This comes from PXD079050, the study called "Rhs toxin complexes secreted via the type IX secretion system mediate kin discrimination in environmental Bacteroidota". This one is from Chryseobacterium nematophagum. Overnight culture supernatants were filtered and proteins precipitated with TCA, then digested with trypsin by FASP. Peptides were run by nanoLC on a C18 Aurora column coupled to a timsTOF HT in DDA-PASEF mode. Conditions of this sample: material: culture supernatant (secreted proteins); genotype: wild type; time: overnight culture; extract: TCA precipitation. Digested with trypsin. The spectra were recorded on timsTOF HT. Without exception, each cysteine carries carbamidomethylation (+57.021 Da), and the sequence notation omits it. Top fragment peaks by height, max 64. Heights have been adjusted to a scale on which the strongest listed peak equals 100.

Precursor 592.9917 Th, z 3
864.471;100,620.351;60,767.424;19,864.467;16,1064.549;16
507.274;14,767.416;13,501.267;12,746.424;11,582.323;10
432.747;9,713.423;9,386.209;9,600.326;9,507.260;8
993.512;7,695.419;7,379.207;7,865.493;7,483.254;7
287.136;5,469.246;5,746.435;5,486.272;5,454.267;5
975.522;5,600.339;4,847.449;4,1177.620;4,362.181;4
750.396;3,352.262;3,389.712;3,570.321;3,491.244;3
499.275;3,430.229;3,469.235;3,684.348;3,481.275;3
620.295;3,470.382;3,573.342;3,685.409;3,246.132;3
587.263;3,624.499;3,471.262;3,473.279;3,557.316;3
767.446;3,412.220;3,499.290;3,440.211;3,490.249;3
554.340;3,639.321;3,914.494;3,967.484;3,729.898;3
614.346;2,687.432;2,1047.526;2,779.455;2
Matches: {"TISQAVIAEPFLQGFR": "99%"}
PTMs: none
Molecular formula: C82H129N21O23
Monoisotopic mass: 1775.9570 Da
Intensity explained: 65%
Bonds covered: 10 of 15
Neutral mass: 1775.953 Da
Order not fixed by the main ion series: T1-Q4, G14-R16
Fragment matches: {"y3": 379.207, "y4": 507.274, "y5": 620.351, "y6": 767.416, "y7": 864.471, "y8": 993.512, "y9": 1064.549, "y10": 1177.620, "b4": 430.229, "b5": 501.267, "b6": 600.339, "b7": 713.423, "y3-NH3": 362.181, "y6-NH3": 750.396, "y7-NH3": 847.449, "y9-NH3": 1047.526, "y13-NH3^2": 729.898, "b4-H2O": 412.220, "b5-H2O": 483.254, "b6-H2O": 582.323, "b7-H2O": 695.419, "b8-NH3": 767.424, "int SQA": 287.136, "int PFLQ": 486.272}